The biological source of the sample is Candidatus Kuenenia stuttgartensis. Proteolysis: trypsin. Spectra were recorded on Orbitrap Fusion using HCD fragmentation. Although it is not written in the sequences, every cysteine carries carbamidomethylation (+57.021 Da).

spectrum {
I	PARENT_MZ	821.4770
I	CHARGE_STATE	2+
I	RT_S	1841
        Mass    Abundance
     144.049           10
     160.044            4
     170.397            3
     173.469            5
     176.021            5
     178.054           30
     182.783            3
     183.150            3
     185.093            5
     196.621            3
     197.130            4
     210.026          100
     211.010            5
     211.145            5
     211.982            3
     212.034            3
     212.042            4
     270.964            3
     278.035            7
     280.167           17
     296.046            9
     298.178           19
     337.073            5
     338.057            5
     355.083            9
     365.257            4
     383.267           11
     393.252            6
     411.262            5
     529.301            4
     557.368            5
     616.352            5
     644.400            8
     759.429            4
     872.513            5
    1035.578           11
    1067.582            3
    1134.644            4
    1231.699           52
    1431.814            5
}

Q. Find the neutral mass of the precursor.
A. Using (m/z − 1.00728) × 2, the mass is 1640.939 Da.

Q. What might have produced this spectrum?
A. IPSIPVYIDSPLTVK
Assignment confidence: 0.99

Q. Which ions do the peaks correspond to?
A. 183.150 a2 | 211.145 b2 | 280.167 b3-H2O | 298.178 b3 | 383.267 a4 | 393.252 b4-H2O | 411.262 b4 | 557.368 y5 | 616.352 y11²⁺ | 644.400 y6 | 759.429 y7 | 872.513 y8 | 1035.578 y9 | 1067.582 b10-H2O | 1134.644 y10 | 1231.699 y11 | 1431.814 y13

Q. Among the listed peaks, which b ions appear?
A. b2, b3 and b4.

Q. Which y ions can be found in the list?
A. y5, y6, y7, y8, y9, y10, y11 and y13.

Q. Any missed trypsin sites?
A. No missed cleavages.

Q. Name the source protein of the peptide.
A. Metallo-beta-lactamase family protein, RNA-specific (KsCSTR_48160, Q1PVS7, Kuenenia stuttgartiensis), residues 272 to 286.